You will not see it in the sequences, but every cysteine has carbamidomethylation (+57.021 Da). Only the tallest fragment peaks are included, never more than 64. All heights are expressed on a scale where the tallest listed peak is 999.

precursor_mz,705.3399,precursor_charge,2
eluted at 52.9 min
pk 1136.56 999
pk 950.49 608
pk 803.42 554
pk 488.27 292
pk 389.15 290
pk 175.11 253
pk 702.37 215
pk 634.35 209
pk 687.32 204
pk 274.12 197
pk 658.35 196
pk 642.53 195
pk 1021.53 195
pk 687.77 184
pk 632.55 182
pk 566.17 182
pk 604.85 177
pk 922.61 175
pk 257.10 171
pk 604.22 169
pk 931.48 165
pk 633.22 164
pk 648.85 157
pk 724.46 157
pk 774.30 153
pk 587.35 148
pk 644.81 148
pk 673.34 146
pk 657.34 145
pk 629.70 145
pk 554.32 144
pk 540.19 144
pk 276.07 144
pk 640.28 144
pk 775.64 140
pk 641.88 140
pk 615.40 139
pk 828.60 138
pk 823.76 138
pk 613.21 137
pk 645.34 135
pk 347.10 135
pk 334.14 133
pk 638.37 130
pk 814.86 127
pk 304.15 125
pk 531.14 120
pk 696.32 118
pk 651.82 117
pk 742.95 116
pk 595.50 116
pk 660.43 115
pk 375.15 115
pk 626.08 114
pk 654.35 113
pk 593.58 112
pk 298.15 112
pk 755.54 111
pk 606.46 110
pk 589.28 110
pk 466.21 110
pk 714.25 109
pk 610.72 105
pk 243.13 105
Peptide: LCDAFTDVAIRE 99%
Elemental formula: C60H96N16O21S
Theoretical neutral mass: 1408.6657 Da
Intensity explained: 26%
Bonds covered: 5 of 11
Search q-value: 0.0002
Protein: S15 sporozoite-expressed protein (TGME49_216650, A0A125YPG1)
Location: 425-436
Order not fixed by the main ion series: L1-C2, T6-D7, V8-E12
Ion assignments: 274.12 = b2 | 334.14 = internal DAF | 347.10 = internal CDA | 587.35 = y5 | 803.42 = y7 | 950.49 = y8 | 1021.53 = y9 | 1136.56 = y10

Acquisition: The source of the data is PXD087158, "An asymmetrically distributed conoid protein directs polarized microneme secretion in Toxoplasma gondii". The specimen is from Toxoplasma gondii ME49. Digestion protease: trypsin.